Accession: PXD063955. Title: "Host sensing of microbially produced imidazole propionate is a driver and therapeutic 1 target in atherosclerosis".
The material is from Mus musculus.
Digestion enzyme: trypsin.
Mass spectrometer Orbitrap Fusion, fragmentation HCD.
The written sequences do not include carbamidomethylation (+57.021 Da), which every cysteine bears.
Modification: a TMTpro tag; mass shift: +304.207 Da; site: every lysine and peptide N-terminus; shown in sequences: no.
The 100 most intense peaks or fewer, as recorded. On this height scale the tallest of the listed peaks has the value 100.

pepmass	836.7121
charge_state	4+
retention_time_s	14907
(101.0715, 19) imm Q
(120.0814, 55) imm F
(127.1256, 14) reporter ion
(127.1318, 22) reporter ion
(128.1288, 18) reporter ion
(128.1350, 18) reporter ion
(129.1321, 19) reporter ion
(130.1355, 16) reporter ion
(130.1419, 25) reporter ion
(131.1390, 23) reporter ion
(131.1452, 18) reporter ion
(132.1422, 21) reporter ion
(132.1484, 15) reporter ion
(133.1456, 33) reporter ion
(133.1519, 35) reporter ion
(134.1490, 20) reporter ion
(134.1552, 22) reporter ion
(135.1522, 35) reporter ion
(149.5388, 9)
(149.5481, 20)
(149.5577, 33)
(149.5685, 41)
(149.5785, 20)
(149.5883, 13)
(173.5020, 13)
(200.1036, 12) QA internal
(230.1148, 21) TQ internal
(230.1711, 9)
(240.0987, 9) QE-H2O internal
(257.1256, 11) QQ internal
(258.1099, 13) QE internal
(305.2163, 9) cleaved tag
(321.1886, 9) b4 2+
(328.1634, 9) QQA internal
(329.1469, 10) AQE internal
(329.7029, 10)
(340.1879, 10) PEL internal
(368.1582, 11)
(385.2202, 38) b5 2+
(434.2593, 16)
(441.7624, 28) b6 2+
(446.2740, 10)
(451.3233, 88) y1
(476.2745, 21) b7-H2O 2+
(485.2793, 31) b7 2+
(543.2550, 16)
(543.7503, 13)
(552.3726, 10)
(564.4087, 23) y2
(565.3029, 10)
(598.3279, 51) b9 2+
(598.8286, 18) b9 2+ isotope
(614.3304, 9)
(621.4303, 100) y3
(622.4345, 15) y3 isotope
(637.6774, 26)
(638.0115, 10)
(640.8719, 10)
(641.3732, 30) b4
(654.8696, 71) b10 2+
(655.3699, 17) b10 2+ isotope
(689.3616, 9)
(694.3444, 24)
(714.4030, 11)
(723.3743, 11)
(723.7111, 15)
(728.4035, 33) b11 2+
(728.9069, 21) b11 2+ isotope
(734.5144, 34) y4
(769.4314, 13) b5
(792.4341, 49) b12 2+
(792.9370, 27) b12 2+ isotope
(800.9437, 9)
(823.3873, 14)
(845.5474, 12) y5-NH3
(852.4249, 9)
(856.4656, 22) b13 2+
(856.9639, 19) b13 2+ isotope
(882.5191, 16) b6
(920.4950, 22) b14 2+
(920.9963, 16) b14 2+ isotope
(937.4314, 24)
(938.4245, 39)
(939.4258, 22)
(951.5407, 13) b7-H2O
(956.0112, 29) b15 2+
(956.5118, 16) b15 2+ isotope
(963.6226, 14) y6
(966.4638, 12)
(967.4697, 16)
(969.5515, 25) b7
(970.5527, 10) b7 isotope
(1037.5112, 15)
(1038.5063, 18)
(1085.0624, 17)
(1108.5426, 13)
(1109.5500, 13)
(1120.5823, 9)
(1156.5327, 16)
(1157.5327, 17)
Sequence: AAGHQLSPELFQQQAQEAAATQLGLK (almost certain, 99%)
PTMs: only the fixed ones; Precursor mass error: +0.3 ppm; Protein: Protoporphyrinogen oxidase (Ppox, P51175); Species: Mus musculus; Neutral mass: 3342.819 Da; Order not fixed by the main ion series: A1-H4, P8-E9, Q16-A20, T21-Q22
Another precursor seems to contribute: EMEENFALEAANYQDTIGR [z=3] - y4 446.2740, b2 565.3029, y6 689.3616, b3 694.3444, b4 823.3873, y7 852.4249, b5 937.4314, y8 966.4638, y9 1037.5112, y10 1108.5426